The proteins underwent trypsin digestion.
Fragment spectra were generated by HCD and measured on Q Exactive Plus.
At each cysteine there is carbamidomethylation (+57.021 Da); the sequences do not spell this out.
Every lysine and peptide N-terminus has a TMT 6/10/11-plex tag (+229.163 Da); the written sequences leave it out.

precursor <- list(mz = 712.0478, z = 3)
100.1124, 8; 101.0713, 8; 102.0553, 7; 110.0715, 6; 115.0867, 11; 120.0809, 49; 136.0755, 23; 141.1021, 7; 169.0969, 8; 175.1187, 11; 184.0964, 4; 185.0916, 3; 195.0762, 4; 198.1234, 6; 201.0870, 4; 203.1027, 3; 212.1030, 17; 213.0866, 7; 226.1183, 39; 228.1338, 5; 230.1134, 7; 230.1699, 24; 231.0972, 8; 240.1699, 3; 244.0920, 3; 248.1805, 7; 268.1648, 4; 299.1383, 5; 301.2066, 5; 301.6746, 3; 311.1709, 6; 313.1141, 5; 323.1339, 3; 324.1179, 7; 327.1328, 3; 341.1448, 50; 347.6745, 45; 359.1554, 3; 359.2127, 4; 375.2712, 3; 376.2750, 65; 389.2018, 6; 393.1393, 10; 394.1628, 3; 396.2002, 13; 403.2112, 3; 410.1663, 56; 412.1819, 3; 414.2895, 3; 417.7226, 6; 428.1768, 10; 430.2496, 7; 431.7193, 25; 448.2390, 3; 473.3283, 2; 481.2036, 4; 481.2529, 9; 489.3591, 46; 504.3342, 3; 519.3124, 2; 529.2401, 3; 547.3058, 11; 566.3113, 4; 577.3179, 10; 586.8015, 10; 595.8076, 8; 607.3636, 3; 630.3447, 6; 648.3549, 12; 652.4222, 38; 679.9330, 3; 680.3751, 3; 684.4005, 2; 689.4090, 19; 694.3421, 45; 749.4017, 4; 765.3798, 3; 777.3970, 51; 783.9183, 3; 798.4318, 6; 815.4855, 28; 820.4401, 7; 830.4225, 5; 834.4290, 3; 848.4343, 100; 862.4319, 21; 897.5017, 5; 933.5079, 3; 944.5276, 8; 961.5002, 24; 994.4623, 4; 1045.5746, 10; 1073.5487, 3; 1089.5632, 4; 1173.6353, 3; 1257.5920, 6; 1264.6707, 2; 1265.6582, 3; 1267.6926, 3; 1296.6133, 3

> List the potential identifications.
W[+31.9898]VM[+15.9949]PAVQTEYYIK, strong

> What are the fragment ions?
mz,ion
101.0713,Imm-Q
102.0553,Imm-E
136.0755,Imm-Y
230.1699,intact tag
268.1648,int. PAV
341.1448,int. QTE-H2O
359.1554,int. QTE
376.2750,y1
394.1628,int. TEY
448.2390,b1
489.3591,y2
519.3124,a2
547.3058,b2
630.3447,b3-CH4SO
652.4222,y3
694.3421,b3
798.4318,b5-CH4SO
815.4855,y4
862.4319,b5
897.5017,b6-CH4SO
933.5079,a6
944.5276,y5
961.5002,b6
1045.5746,y6
1089.5632,b7
1173.6353,y7

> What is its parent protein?
Putative sulfate exporter family transporter (DQK91_12760, A0A6P1ZIS2), residues 252 to 264.